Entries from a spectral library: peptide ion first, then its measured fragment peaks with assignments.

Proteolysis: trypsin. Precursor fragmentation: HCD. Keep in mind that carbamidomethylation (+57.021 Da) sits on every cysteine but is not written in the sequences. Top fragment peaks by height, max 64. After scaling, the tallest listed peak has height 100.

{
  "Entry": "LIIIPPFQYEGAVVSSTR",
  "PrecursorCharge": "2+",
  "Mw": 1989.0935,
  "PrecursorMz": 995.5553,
  "masses": [147.11, 170.85, 170.87, 170.97, 170.98, 171.11, 175.12, 183.15, 185.13, 199.18, 201.12, 205.10, 211.14, 217.13, 227.18, 245.13, 276.13, 295.24, 324.23, 328.16, 340.26, 346.18, 358.21, 395.20, 425.35, 431.27, 437.31, 450.23, 453.34, 470.24, 512.24, 549.30, 551.26, 635.32, 696.40, 698.32, 720.86, 769.39, 776.43, 878.43, 905.46, 932.47, 959.44, 989.48, 1030.51, 1068.54, 1103.51, 1106.49, 1196.59, 1203.61, 1277.67, 1331.68, 1343.67, 1375.59, 1406.59, 1440.70, 1517.64, 1519.76, 1520.73, 1534.66, 1537.76, 1538.18, 1650.84, 1651.86],
  "heights": [2, 2, 2, 2, 2, 1, 3, 2, 1, 22, 2, 1, 2, 2, 64, 2, 4, 2, 2, 1, 46, 7, 2, 1, 3, 2, 1, 4, 3, 2, 3, 2, 2, 1, 2, 5, 5, 89, 9, 2, 6, 2, 2, 2, 1, 8, 1, 2, 5, 2, 2, 2, 5, 2, 10, 17, 2, 2, 6, 2, 100, 2, 2, 3],
  "ann": ["", "", "", "", "", "internal-AV", "y1", "internal-IP-CO", "", "a2", "", "", "internal-IP", "internal-PF-CO", "b2", "internal-PF", "internal-FQ", "", "internal-IIP", "", "b3", "y3-NH3", "", "", "a4", "", "internal-IIIP", "y4", "b4", "internal-PPFQ", "", "y5", "", "", "", "", "y13++", "y14++", "y8", "", "y9", "", "", "", "", "y10", "", "", "y11", "", "", "", "y12", "", "", "y13", "", "y14-H2O", "y14-NH3", "", "y14", "", "y15", ""]
}
ID confidence: 99%

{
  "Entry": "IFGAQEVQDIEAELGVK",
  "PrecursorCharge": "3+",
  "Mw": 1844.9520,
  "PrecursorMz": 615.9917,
  "masses": [147.11, 183.11, 201.09, 201.12, 227.07, 227.10, 229.12, 233.16, 241.08, 243.13, 244.09, 246.18, 257.12, 258.11, 261.16, 276.13, 294.14, 296.20, 303.20, 312.12, 318.18, 330.13, 339.17, 340.15, 357.18, 358.16, 361.22, 371.19, 386.17, 389.22, 404.19, 406.24, 416.29, 425.20, 485.24, 486.22, 500.23, 517.28, 524.32, 533.24, 542.29, 545.33, 558.25, 598.35, 601.30, 618.32, 628.31, 629.30, 632.30, 646.32, 710.90, 717.39, 727.40, 745.40, 837.51, 858.49, 971.44, 973.52, 988.47, 1047.62, 1084.55, 1085.56, 1101.57, 1330.69],
  "heights": [12, 8, 4, 20, 8, 4, 4, 26, 6, 8, 19, 7, 5, 13, 11, 8, 4, 8, 35, 5, 16, 4, 10, 4, 9, 4, 4, 10, 11, 12, 17, 4, 36, 4, 11, 5, 13, 14, 5, 10, 4, 18, 8, 5, 8, 12, 4, 4, 4, 38, 9, 4, 19, 100, 4, 21, 4, 45, 22, 10, 14, 7, 18, 4],
  "ann": ["y1", "", "internal-EA", "internal-EV-CO", "", "", "internal-EV", "a2", "", "internal-IE", "internal-QD", "y2", "internal-GAQ", "internal-QE", "b2", "internal-FGA", "", "", "y3", "internal-EAE-H2O", "b3", "internal-EAE", "internal-QEV-H2O", "", "internal-QEV", "", "a4", "internal-AELG", "internal-GAQE", "b4", "internal-FGAQ", "", "y4", "", "internal-QEVQ", "", "", "b5", "", "", "y10-H2O++", "y5", "", "", "", "a6", "b6-H2O", "b6-NH3", "", "b6", "", "", "y7-H2O", "y7", "", "y8", "b9-NH3", "y9", "b9", "", "", "", "", ""]
}
ID confidence: 99%

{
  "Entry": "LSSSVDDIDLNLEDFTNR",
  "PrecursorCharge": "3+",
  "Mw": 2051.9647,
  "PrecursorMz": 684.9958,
  "masses": [147.11, 173.13, 175.12, 183.11, 185.16, 199.18, 201.12, 213.16, 219.15, 227.17, 228.13, 229.12, 235.11, 247.14, 266.12, 269.19, 289.16, 296.20, 314.21, 316.17, 330.13, 330.18, 334.18, 343.16, 344.14, 347.23, 348.19, 357.18, 390.21, 401.25, 427.29, 429.25, 445.16, 456.25, 461.28, 468.29, 475.29, 537.28, 589.28, 612.35, 640.82, 652.30, 690.35, 690.86, 704.30, 725.43, 746.91, 763.34, 781.35, 803.45, 894.43, 932.42, 935.57, 991.45, 1008.47, 1050.61, 1121.55, 1143.51, 1165.62, 1219.56, 1237.58, 1280.65, 1379.72, 1492.80],
  "heights": [13, 30, 16, 12, 26, 33, 72, 15, 82, 39, 10, 16, 12, 43, 10, 9, 11, 17, 59, 35, 11, 16, 25, 18, 12, 12, 12, 10, 22, 9, 13, 15, 14, 9, 11, 30, 14, 75, 9, 69, 15, 99, 20, 17, 17, 23, 10, 13, 100, 9, 37, 23, 80, 14, 31, 16, 9, 11, 15, 9, 10, 47, 46, 10],
  "ann": ["", "a2", "y1", "b2-H2O", "", "", "b2", "", "", "", "", "", "", "", "", "", "y2", "", "", "", "internal-VDD", "", "", "internal-DLN", "internal-DDI", "", "", "b4-H2O", "y3", "", "", "", "", "b5-H2O", "", "", "", "y4", "b6", "", "", "y5", "", "", "b7", "", "", "y6-H2O", "y6", "", "y7", "b9", "", "y8-NH3", "y8", "", "y9", "", "", "y10-NH3", "", "", "", ""]
}
ID confidence: 99%